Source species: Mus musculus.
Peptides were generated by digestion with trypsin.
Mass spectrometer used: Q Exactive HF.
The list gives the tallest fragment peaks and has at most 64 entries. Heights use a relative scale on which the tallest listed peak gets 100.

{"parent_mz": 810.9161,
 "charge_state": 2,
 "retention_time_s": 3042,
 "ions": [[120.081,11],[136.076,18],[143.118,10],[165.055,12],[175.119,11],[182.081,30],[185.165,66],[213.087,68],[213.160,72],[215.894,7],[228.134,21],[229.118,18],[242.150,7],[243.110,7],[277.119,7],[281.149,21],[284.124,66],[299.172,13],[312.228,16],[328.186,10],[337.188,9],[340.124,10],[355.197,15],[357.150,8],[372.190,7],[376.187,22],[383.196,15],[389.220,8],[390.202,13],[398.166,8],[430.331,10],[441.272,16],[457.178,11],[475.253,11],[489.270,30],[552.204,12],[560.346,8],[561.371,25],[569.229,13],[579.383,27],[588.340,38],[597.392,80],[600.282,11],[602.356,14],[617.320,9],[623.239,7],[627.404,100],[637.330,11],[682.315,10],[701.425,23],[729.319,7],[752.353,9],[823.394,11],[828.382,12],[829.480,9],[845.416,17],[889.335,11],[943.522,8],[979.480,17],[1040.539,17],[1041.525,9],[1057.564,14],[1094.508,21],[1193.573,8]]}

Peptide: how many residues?
Residues: 14.

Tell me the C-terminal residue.
Y (tyrosine).

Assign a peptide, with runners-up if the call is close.
IVVEFLQNNPDAVY
Match confidence: confident

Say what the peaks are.
182.081 y1 +Y; 281.149 y2 +V; 213.160 b2 +IV; 312.228 b3 +V; 441.272 b4 +E; 588.340 b5 +F; 701.425 b6 +L; 829.480 b7 +Q; 943.522 b8 +N; 1057.564 b9 +N; 1040.539 b9-NH3; 185.165 a2; 560.346 a5; 284.124 internal PDA; 328.186 internal VVE; 357.150 internal QNN; 372.190 internal EFL-H2O; 376.187 internal VEF; 389.220 internal FLQ; 390.202 internal EFL; 398.166 internal NPDA; 475.253 internal VVEF; 489.270 internal VEFL; 120.081 imm. F; 136.076 imm. Y

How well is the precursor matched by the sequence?
Theory gives m/z 810.9170; the error is then -1.2 ppm.

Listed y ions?
y1 and y2.